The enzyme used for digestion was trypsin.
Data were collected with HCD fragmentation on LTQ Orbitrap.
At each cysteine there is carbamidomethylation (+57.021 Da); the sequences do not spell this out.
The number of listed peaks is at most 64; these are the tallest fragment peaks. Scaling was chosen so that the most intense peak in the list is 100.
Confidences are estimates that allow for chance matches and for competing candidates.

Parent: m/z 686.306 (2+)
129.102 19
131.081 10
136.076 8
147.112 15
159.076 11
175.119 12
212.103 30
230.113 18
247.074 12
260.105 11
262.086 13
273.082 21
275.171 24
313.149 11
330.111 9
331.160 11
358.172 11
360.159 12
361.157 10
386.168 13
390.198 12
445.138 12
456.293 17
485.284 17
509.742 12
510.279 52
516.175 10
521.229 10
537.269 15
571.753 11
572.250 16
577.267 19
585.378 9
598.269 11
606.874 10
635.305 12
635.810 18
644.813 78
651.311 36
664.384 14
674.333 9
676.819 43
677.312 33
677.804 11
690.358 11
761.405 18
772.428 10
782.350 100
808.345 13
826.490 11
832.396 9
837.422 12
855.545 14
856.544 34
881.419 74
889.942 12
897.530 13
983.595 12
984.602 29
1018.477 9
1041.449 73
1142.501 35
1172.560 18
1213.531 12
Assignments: 129.10 y1-H2O; 131.08 a2; 147.11 y1; 159.08 b2; 212.10 b3-H2O; 230.11 b3; 260.11 internal CV; 262.09 internal TC; 275.17 y3; 313.15 b4-H2O; 331.16 b4; 361.16 internal TCV; 390.20 y4; 521.23 y9(2+); 537.27 y5; 571.75 y10(2+); 572.25 b6-H2O; 598.27 y11-H2O(2+); 651.31 y6; 782.35 y7; 881.42 y8; 1041.45 y9; 1142.50 y10; 1213.53 y11
Peptide call: ASATCVMNFDGAK
Reliability: 99%
Other contenders: none
Elemental formula: C56H90N16O20S2
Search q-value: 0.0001
Precursor neutral mass: 1370.597 Da